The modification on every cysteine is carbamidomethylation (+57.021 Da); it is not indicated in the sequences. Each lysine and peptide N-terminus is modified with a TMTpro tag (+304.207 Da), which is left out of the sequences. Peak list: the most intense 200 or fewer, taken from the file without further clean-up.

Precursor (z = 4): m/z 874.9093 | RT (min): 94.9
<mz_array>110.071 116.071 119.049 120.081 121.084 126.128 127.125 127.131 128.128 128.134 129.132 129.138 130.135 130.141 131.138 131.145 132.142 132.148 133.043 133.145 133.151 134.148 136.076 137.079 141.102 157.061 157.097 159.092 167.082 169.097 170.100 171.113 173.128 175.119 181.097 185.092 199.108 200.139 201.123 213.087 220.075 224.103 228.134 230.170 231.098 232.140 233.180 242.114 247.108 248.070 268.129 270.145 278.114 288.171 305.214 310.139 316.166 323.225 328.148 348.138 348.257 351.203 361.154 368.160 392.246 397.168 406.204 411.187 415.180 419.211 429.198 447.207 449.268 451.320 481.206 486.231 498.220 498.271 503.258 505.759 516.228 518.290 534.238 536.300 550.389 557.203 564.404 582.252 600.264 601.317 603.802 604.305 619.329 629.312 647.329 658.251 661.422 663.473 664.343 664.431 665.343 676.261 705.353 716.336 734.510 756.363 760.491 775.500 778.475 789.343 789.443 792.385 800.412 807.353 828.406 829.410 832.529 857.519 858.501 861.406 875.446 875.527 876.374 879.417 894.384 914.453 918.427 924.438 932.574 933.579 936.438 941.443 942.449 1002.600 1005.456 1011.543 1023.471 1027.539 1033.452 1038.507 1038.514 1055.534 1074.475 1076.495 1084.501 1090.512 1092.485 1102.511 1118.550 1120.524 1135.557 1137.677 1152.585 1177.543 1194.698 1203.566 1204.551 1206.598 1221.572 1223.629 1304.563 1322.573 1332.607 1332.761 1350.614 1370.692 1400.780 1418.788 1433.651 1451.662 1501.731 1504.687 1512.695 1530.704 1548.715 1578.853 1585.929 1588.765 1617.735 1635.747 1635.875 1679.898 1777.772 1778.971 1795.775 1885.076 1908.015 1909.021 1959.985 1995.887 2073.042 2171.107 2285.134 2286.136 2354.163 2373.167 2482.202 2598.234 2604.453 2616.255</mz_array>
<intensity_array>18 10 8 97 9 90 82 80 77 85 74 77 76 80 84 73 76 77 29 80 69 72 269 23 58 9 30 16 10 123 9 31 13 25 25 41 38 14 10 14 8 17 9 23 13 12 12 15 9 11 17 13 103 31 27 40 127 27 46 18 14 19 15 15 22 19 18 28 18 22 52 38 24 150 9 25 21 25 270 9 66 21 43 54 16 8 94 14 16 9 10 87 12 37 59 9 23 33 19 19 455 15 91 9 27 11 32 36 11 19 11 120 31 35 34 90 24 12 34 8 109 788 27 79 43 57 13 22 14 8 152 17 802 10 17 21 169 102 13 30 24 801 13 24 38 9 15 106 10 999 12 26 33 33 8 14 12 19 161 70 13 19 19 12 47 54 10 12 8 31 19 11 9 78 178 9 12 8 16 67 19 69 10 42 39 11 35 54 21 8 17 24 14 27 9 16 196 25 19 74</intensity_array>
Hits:
1) SGSEYNLPAFMSLCSPTETPSGSSTTPSSGR [99%]
Mods: only the fixed ones | Molecular formula: C140[13C]7H231N37[15N]2O55S2 | Theoretical neutral mass: 3495.6095 Da | Mass error: -0.4 ppm | Share of listed intensity explained: 71% | Backbone bonds with an ion: 29 of 30 | From protein: Protein bassoon (Bsn, O88778) | Residues: 1144-1174 | Taxon: Rattus norvegicus | Observed mass: 3495.608 Da | Stretches of unproven order: none
Peaks accounted for: {"175.119": "y1", "232.140": "y2", "406.204": "y4", "503.258": "y5", "604.305": "y6", "705.353": "y7", "792.385": "y8", "879.417": "y9", "936.438": "y10", "1023.471": "y11", "1120.524": "y12", "1221.572": "y13", "1350.614": "y14", "1451.662": "y15", "1548.715": "y16", "1635.747": "y17", "1795.775": "y18", "1995.887": "y20", "392.246": "b1", "449.268": "b2", "536.300": "b3", "665.343": "b4", "828.406": "b5", "942.449": "b6", "1055.534": "b7", "1152.585": "b8", "1223.629": "b9", "1370.692": "b10", "1501.731": "b11", "1588.765": "b12", "486.231": "y5-NH3", "861.406": "y9-H2O", "918.427": "y10-H2O", "1005.456": "y11-H2O", "1102.511": "y12-H2O", "1203.566": "y13-H2O", "1204.551": "y13-NH3", "1332.607": "y14-H2O", "1433.651": "y15-H2O", "1530.704": "y16-H2O", "1617.735": "y17-H2O", "1777.772": "y18-H2O", "518.290": "b3-H2O", "647.329": "b4-H2O", "924.438": "b6-H2O", "1038.507": "b7-NH3", "1135.557": "b8-NH3", "1206.598": "b9-NH3", "800.412": "a5", "914.453": "a6", "1027.539": "a7", "141.102": "int(PA-CO)", "157.097": "int(SP-CO)", "167.082": "int(SP-H2O)", "169.097": "int(PA)", "171.113": "int(PT-CO)", "173.128": "int(SL-CO)", "181.097": "int(PT-H2O)", "185.092": "int(SP)", "199.108": "int(PT)", "200.139": "int(NL-CO)", "201.123": "int(SL)", "213.087": "int(TE-H2O)", "220.075": "int(CS-CO)", "224.103": "int(PSG-H2O)", "228.134": "int(NL)", "231.098": "int(TE)", "242.114": "int(PSG)", "248.070": "int(CS)", "278.114": "int(YN)", "310.139": "int(PTE-H2O)", "316.166": "int(PAF)", "328.148": "int(PTE)", "361.154": "int(SLC)", "415.180": "int(SPTE)", "429.198": "int(PTET)", "447.207": "int(PAFM)", "534.238": "int(PAFMS)", "120.081": "F immonium", "133.043": "C(cam) immonium", "136.076": "Y immonium", "305.214": "whole tag", "126.128": "reporter", "127.125": "reporter", "127.131": "reporter", "128.128": "reporter", "128.134": "reporter", "129.132": "reporter", "129.138": "reporter", "130.135": "reporter", "130.141": "reporter", "131.138": "reporter", "131.145": "reporter", "132.142": "reporter", "132.148": "reporter", "133.145": "reporter", "133.151": "reporter", "134.148": "reporter", "121.084": "F immonium iso1", "137.079": "Y immonium iso1", "170.100": "int(PA) iso1"}

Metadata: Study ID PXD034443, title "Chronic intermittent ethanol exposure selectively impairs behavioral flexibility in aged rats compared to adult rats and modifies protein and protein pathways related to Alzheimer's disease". Sampled organism(s): Rattus norvegicus. Recorded for this sample: material: hippocampus; time: young adult (8 weeks old at start); tmt mix: ethanol gavage and water gavage rats; fraction: 4. The peptides come from proteins digested with trypsin. The data come from Q Exactive HF.